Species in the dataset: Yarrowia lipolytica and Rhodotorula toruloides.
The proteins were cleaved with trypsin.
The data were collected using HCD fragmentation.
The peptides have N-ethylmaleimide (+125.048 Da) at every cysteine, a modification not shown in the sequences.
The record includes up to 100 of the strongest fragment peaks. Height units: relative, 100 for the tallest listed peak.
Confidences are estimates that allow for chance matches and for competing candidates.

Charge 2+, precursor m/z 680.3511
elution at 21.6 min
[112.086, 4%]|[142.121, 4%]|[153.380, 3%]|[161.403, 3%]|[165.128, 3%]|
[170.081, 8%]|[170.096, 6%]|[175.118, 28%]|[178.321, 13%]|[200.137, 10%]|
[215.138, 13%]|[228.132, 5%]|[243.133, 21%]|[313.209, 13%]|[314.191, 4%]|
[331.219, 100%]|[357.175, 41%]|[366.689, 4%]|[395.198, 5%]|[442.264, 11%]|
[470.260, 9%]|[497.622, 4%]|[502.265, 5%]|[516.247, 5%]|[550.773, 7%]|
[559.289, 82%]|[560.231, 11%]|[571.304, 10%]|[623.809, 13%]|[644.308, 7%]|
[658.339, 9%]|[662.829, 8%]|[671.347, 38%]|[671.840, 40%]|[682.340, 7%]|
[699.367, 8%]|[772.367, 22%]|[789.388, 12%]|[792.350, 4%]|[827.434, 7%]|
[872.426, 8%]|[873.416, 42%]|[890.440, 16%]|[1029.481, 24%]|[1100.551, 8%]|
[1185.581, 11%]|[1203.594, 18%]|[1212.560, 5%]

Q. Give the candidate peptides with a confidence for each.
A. LENITGAQSDRR
Reliability: firm, 99%

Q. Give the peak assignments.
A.
mz,ion
175.118,y1
331.219,y2
366.689,y6(2+)
789.388,y7
395.198,y7(2+)
890.440,y8
502.265,y9(2+)
559.289,y10(2+)
623.809,y11(2+)
243.133,b2
357.175,b3
470.260,b4
571.304,b5
699.367,b7
1029.481,b10
1185.581,b11
313.209,y2-H2O
314.191,y2-NH3
516.247,y4-NH3
644.308,y5-NH3
772.367,y7-NH3
872.426,y8-H2O
873.416,y8-NH3
1100.551,y10-NH3
550.773,y10-NH3(2+)
682.340,b7-NH3
215.138,a2
442.264,a4
671.347,parent-H2O(2+)
671.840,parent-NH3(2+)
200.137,internal-NI-CO
228.132,internal-NI
112.086,Imm-R-NH3

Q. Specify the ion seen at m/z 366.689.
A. At m/z 366.689 the ion is y6(2+), which denotes the last 6 residues (AQSDRR), charge 2+.